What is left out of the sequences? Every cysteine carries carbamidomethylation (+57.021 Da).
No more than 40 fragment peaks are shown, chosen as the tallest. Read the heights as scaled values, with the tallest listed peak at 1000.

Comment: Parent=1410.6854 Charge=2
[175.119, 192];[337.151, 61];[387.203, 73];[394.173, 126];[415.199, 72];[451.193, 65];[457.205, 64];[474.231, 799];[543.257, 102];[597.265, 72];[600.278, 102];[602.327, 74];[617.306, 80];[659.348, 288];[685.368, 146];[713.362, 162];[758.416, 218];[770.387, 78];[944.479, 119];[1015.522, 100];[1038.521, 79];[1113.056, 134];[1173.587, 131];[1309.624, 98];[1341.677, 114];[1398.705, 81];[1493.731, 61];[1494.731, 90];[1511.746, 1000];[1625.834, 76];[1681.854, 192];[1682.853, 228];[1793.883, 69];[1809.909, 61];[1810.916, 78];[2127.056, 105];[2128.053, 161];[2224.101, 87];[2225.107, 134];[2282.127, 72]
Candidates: {"GEQGPAGPP(+15.99)GFQGLP(+15.99)GPAGTAGEVGKP(+15.99)GER": "likely"}
Precursor neutral mass: 2819.356 Da
Matched peaks: 175.119 (y1); 474.231 (y4); 602.327 (y5); 659.348 (y6); 758.416 (y7); 944.479 (y9); 1015.522 (y10); 1173.587 (y12); 1341.677 (y14); 1398.705 (y15); 1511.746 (y16); 1681.854 (y18); 1809.909 (y19); 2127.056 (y22); 2224.101 (y23); 597.265 (b7); 1309.624 (b14); 457.205 (y4-NH3); 1493.731 (y16-H2O); 1494.731 (y16-NH3); 451.193 (b5-H2O); 415.199 (internal PP(+15.99)GF); 543.257 (internal PP(+15.99)GFQ); 600.278 (internal PP(+15.99)GFQG); 1682.853 (y18 M+1); 1810.916 (y19 M+1); 2128.053 (y22 M+1); 2225.107 (y23 M+1)

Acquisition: The origin of the sample is Equus caballus. Recorded for this sample: material: dentin. Proteolytic enzyme: trypsin. Recorded on Q Exactive HF.